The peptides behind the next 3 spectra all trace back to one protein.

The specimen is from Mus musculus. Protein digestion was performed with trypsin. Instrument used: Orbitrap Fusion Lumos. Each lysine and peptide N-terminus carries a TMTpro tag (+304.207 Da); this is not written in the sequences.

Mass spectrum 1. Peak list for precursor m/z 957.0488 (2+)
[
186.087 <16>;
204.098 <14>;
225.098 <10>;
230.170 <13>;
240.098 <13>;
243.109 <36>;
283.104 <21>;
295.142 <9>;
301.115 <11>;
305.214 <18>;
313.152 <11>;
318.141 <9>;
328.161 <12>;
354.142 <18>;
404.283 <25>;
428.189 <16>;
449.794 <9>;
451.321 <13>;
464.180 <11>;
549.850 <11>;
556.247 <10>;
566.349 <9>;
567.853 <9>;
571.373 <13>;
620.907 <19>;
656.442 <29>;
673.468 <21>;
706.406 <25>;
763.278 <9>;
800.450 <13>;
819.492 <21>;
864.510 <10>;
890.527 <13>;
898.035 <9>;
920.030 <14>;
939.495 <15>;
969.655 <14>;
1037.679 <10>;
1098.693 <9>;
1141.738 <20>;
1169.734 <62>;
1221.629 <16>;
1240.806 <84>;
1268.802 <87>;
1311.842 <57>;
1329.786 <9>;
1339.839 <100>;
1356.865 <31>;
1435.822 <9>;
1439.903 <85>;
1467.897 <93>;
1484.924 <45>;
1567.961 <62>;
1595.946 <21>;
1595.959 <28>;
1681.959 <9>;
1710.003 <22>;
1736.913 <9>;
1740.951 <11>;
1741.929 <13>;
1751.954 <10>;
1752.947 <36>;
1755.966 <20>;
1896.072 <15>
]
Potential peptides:
- VLRPQVTAVAQQNQG | high, 99%
Labelled peaks: y2 at 204.10; y3 at 318.14; b1 at 404.28; b3 at 673.47; b7 at 1098.69; b7^2 at 549.85; b8 at 1169.73; b9 at 1268.80; b10 at 1339.84; b11 at 1467.90; b12 at 1595.96; b13 at 1710.00; y2-H2O at 186.09; y3-NH3 at 301.12; y4-H2O at 428.19; b3-NH3 at 656.44; a8 at 1141.74; a9 at 1240.81; a10 at 1311.84; a11 at 1439.90; a12 at 1567.96; int. AQQ at 328.16; tag ion at 305.21

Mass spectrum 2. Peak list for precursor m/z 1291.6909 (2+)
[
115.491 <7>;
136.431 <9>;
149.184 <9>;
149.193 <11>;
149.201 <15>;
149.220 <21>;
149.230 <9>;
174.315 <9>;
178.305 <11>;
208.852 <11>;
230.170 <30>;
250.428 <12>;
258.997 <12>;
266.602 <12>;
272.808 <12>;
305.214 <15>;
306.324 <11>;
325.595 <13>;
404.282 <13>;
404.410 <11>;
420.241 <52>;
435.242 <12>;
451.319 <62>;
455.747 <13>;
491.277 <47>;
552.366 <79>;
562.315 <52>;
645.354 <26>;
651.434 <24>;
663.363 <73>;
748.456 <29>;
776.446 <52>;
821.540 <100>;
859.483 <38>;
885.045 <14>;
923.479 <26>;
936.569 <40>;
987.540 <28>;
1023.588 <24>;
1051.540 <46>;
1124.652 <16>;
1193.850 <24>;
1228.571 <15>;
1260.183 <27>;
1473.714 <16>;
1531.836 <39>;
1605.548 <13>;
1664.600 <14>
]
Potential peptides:
- DAATIM[Oxidation]QPYFTSN[Deamidated]GLVTK | high, 99%
Labelled peaks: y1 at 451.32; y2 at 552.37; y3 at 651.43; y5 at 821.54; y6 at 936.57; y7 at 1023.59; y8 at 1124.65; y11 at 1531.84; b1 at 420.24; b2 at 491.28; b3 at 562.32; b4 at 663.36; b5 at 776.45; b6 at 923.48; b7 at 1051.54; b4-H2O at 645.35; b6-CH4SO at 859.48; b7-CH4SO at 987.54; a5 at 748.46; tag ion at 305.21

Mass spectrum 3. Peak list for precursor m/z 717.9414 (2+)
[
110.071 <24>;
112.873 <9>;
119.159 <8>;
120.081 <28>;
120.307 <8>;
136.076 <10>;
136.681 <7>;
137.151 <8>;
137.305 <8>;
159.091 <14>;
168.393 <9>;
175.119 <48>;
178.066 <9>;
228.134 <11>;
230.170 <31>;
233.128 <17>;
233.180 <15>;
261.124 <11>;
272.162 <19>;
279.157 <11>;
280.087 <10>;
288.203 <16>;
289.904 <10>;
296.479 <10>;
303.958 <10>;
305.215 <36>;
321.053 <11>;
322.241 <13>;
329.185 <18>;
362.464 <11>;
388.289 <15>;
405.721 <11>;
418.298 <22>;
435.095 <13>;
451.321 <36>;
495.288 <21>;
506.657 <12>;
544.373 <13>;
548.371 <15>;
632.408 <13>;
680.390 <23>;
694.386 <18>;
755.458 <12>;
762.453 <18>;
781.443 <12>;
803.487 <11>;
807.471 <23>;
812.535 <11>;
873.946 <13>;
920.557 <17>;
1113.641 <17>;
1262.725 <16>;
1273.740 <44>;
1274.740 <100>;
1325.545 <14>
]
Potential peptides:
- W[Trp->Kynurenin]QALLVQIR | fairly high, 90%
Labelled peaks: y1 at 175.12; y2 at 288.20; y7 at 812.54; b1 at 495.29; b3 at 694.39; b4 at 807.47; b5 at 920.56; immonium W at 159.09; tag ion at 305.22

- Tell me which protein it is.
  Cytoplasmic dynein 1 heavy chain 1 (Dync1h1, Q9JHU4).